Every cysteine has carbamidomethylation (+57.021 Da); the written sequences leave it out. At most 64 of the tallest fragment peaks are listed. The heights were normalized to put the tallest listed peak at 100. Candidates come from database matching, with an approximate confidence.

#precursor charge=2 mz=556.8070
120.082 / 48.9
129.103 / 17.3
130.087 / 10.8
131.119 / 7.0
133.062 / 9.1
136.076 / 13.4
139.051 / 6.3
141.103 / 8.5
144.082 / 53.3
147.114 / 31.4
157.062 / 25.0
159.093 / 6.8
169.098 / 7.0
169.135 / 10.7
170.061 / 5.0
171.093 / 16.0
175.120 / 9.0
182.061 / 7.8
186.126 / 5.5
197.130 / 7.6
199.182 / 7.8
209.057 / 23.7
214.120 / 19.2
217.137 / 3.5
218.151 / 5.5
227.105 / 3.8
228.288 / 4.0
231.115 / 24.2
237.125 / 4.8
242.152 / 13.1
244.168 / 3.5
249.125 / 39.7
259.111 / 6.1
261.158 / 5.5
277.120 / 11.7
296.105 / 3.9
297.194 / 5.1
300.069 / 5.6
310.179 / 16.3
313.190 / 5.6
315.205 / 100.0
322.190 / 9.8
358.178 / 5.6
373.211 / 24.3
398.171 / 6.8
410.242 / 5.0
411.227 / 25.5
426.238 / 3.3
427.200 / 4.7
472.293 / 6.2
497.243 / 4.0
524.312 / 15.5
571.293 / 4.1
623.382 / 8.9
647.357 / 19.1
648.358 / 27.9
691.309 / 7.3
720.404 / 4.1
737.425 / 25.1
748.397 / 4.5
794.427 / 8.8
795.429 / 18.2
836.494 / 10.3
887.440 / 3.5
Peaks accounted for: 147.11 y1 +K, 310.18 y2 +Y, 411.23 y3 +T, 524.31 y4 +I, 623.38 y5 +V, 737.43 y6 +N, 836.49 y7 +V, 277.12 b2 +EF, 129.10 y1-H2O, 130.09 y1-NH3, 720.40 y6-NH3, 410.24 y7-NH3 2+, 259.11 b2-H2O, 358.18 b3-H2O, 571.29 b5-H2O, 249.13 a2, 313.19 internal VNV, 120.08 imm(F), 136.08 imm(Y)
Shortlist: {"EFVNVITYK": 0.99}
Elemental formula: C53H81N11O15
Error: +7.3 ppm
Explained intensity: 35%
Backbone bonds with an ion: 7 of 8
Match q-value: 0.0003
From protein: Phospholipase A-2-activating protein (A0A8R1WKP8)
Species: Bombyx mori
Measured neutral mass: 1111.599 Da
Stretches of unproven order: E1-F2

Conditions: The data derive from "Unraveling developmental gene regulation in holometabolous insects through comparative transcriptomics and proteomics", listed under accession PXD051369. Species: Bombyx mori. Recorded for this sample: material: whole animal; time: egg, freshly laid (white); stage: egg. Proteolytic enzyme: trypsin. MS2 spectra: HCD, acquired on Orbitrap Exploris 480.